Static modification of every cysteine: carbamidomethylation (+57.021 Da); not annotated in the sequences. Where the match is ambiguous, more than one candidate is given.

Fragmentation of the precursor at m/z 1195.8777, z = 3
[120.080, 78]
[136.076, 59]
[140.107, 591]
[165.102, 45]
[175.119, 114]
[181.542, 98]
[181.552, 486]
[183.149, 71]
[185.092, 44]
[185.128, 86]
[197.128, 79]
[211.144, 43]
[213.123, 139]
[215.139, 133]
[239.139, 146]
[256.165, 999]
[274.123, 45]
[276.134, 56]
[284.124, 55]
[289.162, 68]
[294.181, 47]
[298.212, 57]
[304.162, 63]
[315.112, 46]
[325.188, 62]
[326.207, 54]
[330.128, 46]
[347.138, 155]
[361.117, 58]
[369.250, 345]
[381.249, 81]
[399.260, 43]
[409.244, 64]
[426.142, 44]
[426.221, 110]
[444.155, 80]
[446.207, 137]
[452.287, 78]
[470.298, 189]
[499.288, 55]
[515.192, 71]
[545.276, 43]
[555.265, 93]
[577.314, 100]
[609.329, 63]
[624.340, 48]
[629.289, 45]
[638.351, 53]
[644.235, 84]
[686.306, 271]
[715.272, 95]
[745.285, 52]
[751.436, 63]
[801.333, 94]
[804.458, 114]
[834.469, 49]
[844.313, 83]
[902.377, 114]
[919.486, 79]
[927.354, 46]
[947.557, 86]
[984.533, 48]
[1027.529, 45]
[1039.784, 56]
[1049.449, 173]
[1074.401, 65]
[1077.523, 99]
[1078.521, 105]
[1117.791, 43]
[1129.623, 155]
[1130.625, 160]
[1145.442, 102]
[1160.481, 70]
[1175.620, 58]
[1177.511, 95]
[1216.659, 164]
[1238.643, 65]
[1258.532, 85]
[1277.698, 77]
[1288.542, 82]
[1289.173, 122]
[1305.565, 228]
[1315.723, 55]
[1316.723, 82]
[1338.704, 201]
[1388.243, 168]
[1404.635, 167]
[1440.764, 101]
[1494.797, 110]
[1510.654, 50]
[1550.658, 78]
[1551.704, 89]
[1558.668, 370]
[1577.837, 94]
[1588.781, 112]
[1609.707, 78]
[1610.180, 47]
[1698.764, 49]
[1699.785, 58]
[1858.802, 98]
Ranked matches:
* AK[Propionyl]LTPGCEAEAETEAICFFVQQFTDMEHNR | highly likely, 90%
PTMs: propionylation on K2 | Theoretical neutral mass: 3584.6010 Da | Precursor error: +2.9 ppm | Bond coverage: 17 of 29 | Source protein: Fatty acid synthase (FASN, P49327) | Position in protein: 2353-2382 | Protein's organism: Homo sapiens | Measured neutral mass: 3584.611 Da
Fragment ions: imm. F = 120.080; y1 = 175.119; b3^2+ = 185.128; b2-NH3 = 239.139; b2 = 256.165; y2 = 289.162; int. PGC = 315.112; int. EAE = 330.128; int. CEA = 361.117; b3 = 369.250; int. K[Propionyl]LT-H2O = 381.249; int. K[Propionyl]LT = 399.260; y3 = 426.221; int. PGCE = 444.155; b4-H2O = 452.287; b4 = 470.298; int. PGCEA = 515.192; y4 = 555.265; int. PGCEAE = 644.235; y5 = 686.306; y6 = 801.333; y7 = 902.377; y8 = 1049.449; y9-NH3 = 1160.481; y9 = 1177.511; y10-NH3 = 1288.542; y10 = 1305.565; y11 = 1404.635; y12 = 1551.704; y26^2+ = 1558.668; y13 = 1698.764; y14 = 1858.802

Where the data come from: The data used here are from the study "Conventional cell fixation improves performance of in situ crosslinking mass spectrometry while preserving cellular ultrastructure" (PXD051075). The study covers Escherichia coli and Homo sapiens. The sample: strain: A549; material: cells; treatment: 4% formaldehyde fixation; dose: 1 mM labeling reagent; time: 30 min labeling; medium: Ham's F-12K with 10% FBS. Digestion protease: trypsin. The spectra come from Orbitrap Eclipse, and fragmentation was by HCD.